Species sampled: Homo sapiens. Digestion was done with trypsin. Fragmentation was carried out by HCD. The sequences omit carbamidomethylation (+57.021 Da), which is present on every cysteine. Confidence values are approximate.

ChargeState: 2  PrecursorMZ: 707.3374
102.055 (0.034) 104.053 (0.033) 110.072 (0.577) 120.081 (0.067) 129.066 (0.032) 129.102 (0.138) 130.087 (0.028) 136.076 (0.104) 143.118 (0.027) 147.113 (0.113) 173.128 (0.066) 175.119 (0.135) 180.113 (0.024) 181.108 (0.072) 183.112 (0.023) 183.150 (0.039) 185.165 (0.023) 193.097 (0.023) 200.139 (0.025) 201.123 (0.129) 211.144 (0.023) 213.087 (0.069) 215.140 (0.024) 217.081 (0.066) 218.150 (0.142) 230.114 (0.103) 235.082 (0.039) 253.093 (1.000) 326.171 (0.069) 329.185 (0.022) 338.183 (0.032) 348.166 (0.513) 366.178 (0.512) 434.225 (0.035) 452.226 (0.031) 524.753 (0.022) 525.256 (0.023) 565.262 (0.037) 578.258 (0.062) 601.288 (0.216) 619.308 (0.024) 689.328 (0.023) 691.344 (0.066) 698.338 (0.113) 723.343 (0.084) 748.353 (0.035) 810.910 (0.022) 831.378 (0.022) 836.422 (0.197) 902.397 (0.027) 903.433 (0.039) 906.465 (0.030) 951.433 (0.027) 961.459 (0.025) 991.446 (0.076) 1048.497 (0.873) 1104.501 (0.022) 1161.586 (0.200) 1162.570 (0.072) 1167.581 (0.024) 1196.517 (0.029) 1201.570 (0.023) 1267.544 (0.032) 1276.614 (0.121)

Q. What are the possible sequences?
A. HDIPDLGTMSEAK
Confidence: confident, 99%

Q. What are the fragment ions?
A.
253.09,b2
1048.50,y10
110.07,Imm-H
348.17,b3-H2O
366.18,b3
1161.59,y11
836.42,y8
218.15,y2
129.10,y1-H2O
201.12,y2-NH3
1276.61,y12
147.11,y1
698.34,precursor-H2O²⁺
723.34,y7
326.17,DIP internal
213.09,PD internal
217.08,SE internal
691.34,b6
578.26,b5
235.08,b2-H2O
183.15,IP-CO internal
565.26,y5
748.35,b7
434.23,y4
102.06,Imm-E
104.05,Imm-M
338.18,a3
1267.54,b12
1196.52,b11
130.09,y1-NH3
951.43,y9
200.14,y2-H2O
211.14,IP internal
525.26,y10²⁺+i
329.19,y3-H2O
524.75,y10²⁺

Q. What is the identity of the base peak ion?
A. What appears at m/z 253.093 is b2, namely the first 2 residues (HD), charge 1+.

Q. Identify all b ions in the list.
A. b2, b3, b5, b6, b7, b11 and b12.

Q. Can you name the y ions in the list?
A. y1, y2, y4, y5, y7, y8, y9, y10, y11 and y12.